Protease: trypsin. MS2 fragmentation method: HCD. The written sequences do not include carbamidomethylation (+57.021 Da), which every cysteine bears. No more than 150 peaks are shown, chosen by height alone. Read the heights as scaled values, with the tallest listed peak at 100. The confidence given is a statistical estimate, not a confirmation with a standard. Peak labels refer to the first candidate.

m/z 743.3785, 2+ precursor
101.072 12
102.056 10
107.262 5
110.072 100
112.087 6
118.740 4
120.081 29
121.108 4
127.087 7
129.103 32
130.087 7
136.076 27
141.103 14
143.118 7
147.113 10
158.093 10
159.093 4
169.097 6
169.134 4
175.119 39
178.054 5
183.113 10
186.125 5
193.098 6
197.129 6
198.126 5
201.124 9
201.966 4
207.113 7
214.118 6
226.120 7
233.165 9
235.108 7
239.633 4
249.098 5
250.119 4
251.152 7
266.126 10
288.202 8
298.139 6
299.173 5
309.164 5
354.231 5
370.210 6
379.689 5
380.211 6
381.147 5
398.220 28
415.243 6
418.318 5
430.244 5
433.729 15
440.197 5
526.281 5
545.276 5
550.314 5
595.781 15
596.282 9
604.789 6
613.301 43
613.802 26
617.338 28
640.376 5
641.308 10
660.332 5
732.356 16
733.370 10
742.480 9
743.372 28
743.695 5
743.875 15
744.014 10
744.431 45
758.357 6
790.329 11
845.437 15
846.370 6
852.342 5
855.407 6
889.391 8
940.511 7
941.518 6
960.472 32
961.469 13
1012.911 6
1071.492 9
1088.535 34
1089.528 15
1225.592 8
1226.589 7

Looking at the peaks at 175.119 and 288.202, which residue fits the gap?
The spacing comes out at 113.083. That corresponds to leucine or isoleucine (L/I), residue mass 113.084.

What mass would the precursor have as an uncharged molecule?
That works out to 1484.742 Da: (m/z − 1.00728) × 2.

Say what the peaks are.
175.119: y_1 +R, 288.202: y_2 +I, 617.338: y_6, 732.356: y_7 +D, 845.437: y_8 +I, 960.472: y_9 +D, 1088.535: y_10 +Q, 1225.592: y_11 +H, 613.301: y_11^2, 398.220: b_3 +FLH, 526.281: b_4 +Q, 641.308: b_5 +D, 158.093: y_1-17, 1071.492: y_10-17, 604.789: y_11-17^2, 380.211: b_3-18, 233.165: a_2, 743.372: p^2, 251.152: int LH, 266.126: int HQ, 299.173: int QGI, 101.072: imm Q, 110.072: imm H, 112.087: imm R-17, 120.081: imm F, 613.802: y_11^2 13C, 743.875: p^2 13C, 961.469: y_9 13C, 1226.589: y_11 13C

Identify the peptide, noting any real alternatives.
FLHQDIDSGQGIR (confident, 99%)

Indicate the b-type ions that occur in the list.
b3, b4 and b5.

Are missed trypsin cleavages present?
Zero.